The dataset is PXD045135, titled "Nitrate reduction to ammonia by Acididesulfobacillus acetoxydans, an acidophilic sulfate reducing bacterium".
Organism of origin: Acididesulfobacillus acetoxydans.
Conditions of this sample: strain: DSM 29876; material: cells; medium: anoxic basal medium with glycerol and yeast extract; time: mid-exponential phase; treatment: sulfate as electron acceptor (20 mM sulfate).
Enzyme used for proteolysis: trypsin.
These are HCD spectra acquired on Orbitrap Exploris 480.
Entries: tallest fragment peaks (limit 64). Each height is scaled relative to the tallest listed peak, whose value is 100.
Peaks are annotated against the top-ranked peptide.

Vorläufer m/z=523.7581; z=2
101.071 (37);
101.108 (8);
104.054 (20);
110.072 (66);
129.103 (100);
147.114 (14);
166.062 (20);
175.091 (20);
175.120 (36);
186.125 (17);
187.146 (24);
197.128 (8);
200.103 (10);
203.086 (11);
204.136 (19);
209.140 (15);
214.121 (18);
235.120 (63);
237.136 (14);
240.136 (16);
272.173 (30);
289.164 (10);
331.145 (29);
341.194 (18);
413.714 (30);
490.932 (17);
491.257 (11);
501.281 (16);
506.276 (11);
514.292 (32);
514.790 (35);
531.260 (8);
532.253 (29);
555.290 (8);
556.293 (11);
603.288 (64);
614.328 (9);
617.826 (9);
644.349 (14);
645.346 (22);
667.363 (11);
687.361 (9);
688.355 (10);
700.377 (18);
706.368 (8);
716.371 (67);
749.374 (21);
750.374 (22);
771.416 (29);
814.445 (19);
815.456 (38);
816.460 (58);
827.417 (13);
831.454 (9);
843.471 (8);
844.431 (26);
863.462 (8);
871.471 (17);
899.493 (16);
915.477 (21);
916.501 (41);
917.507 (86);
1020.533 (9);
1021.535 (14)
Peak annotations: 716.371 [y7], 603.288 [y6], 101.071 [immonium Q], 175.120 [y1], 413.714 [y8-H2O^2+], 331.145 [b3], 532.253 [y5], 844.431 [y8], 915.477 [y9], 104.054 [immonium M], 175.091 [a2], 827.417 [y8-NH3], 203.086 [b2], 289.164 [y3]
Putative peptide: MAQLANEGGR
Confidence: almost certain, 99%
PTMs: none
Formula: C41H71N15O15S
Mass error: +4.0 ppm
Intensity explained: 27%
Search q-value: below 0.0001
From protein: Quaternary amine transport ATP-binding protein (DEACI_1613, A0A8S0X7M8)
Position in protein: 241-250
Species: Acididesulfobacillus acetoxydans
Measured neutral mass: 1045.502 Da